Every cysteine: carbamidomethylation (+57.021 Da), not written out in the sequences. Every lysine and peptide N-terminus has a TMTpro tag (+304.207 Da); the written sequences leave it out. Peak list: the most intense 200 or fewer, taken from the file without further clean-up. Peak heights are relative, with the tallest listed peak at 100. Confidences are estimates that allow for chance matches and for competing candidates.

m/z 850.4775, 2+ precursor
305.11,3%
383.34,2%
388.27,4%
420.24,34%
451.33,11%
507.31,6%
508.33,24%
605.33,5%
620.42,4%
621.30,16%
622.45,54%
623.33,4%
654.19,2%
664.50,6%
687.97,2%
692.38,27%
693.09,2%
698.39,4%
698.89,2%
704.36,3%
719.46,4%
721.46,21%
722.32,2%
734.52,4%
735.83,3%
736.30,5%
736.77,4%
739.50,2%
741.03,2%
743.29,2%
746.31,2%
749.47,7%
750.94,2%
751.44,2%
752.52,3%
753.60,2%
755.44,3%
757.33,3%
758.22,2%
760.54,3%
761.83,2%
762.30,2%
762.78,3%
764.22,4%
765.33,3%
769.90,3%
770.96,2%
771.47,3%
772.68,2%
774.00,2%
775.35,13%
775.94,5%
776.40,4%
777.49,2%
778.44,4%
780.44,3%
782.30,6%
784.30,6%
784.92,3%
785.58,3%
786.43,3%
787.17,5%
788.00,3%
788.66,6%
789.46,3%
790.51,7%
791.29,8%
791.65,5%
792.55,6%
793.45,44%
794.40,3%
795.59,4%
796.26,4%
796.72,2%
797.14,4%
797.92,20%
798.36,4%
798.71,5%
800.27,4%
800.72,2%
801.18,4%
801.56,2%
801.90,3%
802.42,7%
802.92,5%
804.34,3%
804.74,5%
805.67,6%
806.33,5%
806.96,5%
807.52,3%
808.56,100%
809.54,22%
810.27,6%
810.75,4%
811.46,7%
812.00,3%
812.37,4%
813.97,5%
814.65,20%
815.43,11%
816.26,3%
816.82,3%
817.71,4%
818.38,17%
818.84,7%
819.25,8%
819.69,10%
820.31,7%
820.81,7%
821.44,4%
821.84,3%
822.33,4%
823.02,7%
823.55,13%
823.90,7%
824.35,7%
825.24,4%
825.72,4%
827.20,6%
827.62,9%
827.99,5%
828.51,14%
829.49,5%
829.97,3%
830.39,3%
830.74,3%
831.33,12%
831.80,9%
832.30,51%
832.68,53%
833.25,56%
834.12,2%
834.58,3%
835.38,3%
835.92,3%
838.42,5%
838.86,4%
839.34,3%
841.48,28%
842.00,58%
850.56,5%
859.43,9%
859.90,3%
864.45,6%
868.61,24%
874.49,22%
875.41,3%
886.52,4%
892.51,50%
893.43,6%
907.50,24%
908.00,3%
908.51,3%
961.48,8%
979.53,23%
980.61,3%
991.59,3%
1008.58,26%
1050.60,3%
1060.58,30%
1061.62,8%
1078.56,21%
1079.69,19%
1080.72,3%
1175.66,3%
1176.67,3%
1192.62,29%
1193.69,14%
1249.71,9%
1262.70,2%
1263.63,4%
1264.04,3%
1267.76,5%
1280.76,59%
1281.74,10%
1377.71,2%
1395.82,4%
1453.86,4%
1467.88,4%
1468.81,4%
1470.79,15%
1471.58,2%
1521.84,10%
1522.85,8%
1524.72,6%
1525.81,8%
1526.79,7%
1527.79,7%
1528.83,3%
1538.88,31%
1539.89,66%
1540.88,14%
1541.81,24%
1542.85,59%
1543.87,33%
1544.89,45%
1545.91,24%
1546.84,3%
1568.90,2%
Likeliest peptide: DSNATVSVNGK
Confidence: 99%
Other contenders: none close
Mods: only the fixed ones
Elemental formula: C59[13C]14H124N16[15N]4O25
Theoretical neutral mass: 1698.9398 Da
Precursor mass error: +0.4 ppm
Taxon: Streptomyces formicae
Order not fixed by the main ion series: none
Peaks accounted for: 451.33 y1, 508.33 y2, 622.45 y3, 721.46 y4, 808.56 y5, 907.50 y6, 1008.58 y7, 1079.69 y8, 1193.69 y9, 1280.76 y10, 420.24 b1, 507.31 b2, 621.30 b3, 692.38 b4, 793.45 b5, 892.51 b6, 979.53 b7, 1078.56 b8, 1192.62 b9, 1249.71 b10, 790.51 y5-H2O, 991.59 y7-NH3, 1262.70 y10-H2O, 775.35 b5-H2O, 874.49 b6-H2O, 961.48 b7-H2O, 1060.58 b8-H2O, 841.48 p-H2O 2+, 623.33 y3 isotope, 722.32 y4 isotope, 794.40 b5 isotope, 809.54 y5 isotope, 893.43 b6 isotope, 980.61 b7 isotope, 1080.72 y8 isotope, 1281.74 y10 isotope

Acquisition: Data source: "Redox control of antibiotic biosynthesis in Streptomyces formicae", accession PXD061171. Species: Streptomyces formicae. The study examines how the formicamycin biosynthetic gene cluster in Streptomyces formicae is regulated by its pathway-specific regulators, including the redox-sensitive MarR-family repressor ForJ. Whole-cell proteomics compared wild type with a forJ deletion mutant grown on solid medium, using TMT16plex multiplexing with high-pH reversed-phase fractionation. Sample details: material: whole-cell biomass; medium: SFM agar; time: 5 days growth. Digestion was done with trypsin. How were the spectra acquired? On Orbitrap Eclipse, using CID. Fragment masses are of low resolution, good to about 0.5 m/z.